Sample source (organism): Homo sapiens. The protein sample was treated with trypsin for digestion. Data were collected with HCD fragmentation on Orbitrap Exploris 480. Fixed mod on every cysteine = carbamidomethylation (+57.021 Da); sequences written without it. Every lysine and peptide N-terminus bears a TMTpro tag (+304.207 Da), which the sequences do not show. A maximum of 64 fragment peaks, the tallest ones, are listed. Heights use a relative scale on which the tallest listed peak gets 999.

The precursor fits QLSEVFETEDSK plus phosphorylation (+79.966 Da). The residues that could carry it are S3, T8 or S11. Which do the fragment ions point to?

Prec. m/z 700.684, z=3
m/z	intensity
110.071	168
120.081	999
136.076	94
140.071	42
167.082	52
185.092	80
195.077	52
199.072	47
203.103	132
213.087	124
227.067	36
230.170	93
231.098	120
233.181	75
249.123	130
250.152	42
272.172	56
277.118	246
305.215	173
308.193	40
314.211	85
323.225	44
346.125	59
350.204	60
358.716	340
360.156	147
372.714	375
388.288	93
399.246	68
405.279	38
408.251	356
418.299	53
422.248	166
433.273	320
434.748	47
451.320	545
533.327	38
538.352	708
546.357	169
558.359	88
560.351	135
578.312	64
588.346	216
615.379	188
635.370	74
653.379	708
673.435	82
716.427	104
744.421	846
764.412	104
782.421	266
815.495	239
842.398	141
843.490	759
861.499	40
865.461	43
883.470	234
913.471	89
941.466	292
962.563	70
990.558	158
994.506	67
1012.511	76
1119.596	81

Site = S3; peptide = QLS[Phospho]EVFETEDSK. Agreement with b4 at 842.398, y5 at 883.470 and b5 at 941.466 is found for S3 but not for T8. Supporting ion data: y2 at 538.352, y3 at 653.379 and b5 at 941.466. Fit: S3, not S11.

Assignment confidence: 99%
Matched peaks: 451.320: y1 | 538.352: y2 | 653.379: y3 | 782.421: y4 | 883.470: y5 | 1012.511: y6 | 433.273: b1 | 546.357: b2 | 842.398: b4 | 941.466: b5 | 635.370: y3-18 | 764.412: y4-18 | 865.461: y5-18 | 994.506: y6-18 | 615.379: b3-98 | 744.421: b4-98 | 843.490: b5-98 | 990.558: b6-98 | 1119.596: b7-98 | 405.279: a1 | 913.471: a5 | 203.103: internal ET-28 | 213.087: internal ET-18 | 231.098: internal ET | 249.123: internal FE-28 | 277.118: internal FE | 346.125: internal TED | 120.081: immonium F | 305.215: intact tag